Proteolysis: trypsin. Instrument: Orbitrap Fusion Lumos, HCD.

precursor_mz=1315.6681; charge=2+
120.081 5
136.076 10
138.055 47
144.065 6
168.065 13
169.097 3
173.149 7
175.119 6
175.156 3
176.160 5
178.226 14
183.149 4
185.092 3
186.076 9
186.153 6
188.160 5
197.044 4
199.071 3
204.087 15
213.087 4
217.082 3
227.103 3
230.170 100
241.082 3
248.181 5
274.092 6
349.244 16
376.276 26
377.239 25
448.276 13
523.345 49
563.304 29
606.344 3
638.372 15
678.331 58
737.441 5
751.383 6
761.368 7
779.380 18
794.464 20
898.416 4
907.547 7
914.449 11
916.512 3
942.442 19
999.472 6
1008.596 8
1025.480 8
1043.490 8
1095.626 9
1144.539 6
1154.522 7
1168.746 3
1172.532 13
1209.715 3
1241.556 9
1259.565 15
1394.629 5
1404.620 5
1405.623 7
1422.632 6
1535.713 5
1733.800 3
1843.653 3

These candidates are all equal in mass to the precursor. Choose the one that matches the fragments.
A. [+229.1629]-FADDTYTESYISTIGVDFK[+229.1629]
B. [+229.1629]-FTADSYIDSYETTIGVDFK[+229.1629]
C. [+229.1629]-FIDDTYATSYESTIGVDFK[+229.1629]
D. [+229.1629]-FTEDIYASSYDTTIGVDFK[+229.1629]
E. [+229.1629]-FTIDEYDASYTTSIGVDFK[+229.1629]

[+229.1629]-FADDTYTESYISTIGVDFK[+229.1629], candidate A. Matched b and y ions per candidate: 19 for A, 10 for B, 10 for C, 8 for D and 9 for E.

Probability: 0.99
What each peak is: imm(F) at 120.081 | imm(Y) at 136.076 | int(DT-18) at 199.071 | int(DT) at 217.082 | whole tag at 230.170 | a1 at 349.244 | y1 at 376.276 | b1 at 377.239 | b2 at 448.276 | y2 at 523.345 | b3 at 563.304 | y3 at 638.372 | b4 at 678.331 | y4 at 737.441 | a5 at 751.383 | b5-18 at 761.368 | b5 at 779.380 | y5 at 794.464 | y6 at 907.547 | a6 at 914.449 | b6 at 942.442 | y7 at 1008.596 | b7-18 at 1025.480 | b7 at 1043.490 | y8 at 1095.626 | a8 at 1144.539 | b8-18 at 1154.522 | b8 at 1172.532 | b9-18 at 1241.556 | b9 at 1259.565 | a10 at 1394.629 | b10-18 at 1404.620 | b10-18 13C at 1405.623 | b10 at 1422.632 | b11 at 1535.713